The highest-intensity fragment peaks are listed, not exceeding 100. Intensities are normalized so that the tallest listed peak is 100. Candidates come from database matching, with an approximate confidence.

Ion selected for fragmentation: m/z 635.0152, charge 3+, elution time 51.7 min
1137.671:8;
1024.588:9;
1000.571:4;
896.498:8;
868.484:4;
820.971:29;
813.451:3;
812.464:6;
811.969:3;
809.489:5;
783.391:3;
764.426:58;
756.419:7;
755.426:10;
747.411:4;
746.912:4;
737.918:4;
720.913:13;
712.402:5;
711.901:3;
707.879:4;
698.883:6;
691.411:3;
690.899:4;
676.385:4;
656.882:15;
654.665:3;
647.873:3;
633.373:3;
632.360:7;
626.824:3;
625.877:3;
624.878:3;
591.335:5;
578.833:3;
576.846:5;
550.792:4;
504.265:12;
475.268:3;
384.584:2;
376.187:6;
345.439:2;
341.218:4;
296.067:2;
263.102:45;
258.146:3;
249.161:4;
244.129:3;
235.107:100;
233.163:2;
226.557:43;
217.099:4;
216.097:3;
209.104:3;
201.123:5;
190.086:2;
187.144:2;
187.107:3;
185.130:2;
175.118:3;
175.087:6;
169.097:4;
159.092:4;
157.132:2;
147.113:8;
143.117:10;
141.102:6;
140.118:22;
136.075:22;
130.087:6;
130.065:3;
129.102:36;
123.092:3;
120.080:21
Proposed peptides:
#1 DFLSQGVRPSALKKDEL [0.99]
Molecular formula: C84H139N23O27
Mass error: +1.4 ppm
Explained intensity: 53%
Cleavages seen: 9 of 16
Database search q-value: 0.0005
Measured neutral mass: 1902.024 Da
Labelled peaks:
504.27 → y4
632.36 → y5
1000.57 → y9
578.83 → y10 2+
656.88 → y12 2+
720.91 → y13 2+
820.97 → y15 2+
263.10 → b2
376.19 → b3
764.43 → b14 2+
647.87 → y12-H2O 2+
711.90 → y13-H2O 2+
712.40 → y13-NH3 2+
811.97 → y15-H2O 2+
812.46 → y15-NH3 2+
755.43 → b14-H2O 2+
235.11 → a2
157.13 → int AL-CO
185.13 → int AL
201.12 → int LS
216.10 → int SQ
244.13 → int KD
120.08 → Imm-F

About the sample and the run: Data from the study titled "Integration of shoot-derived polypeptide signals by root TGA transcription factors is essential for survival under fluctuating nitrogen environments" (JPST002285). The analysed material came from Arabidopsis thaliana. The digesting enzyme was trypsin. Which instrument and fragmentation? Orbitrap Exploris 480 and HCD.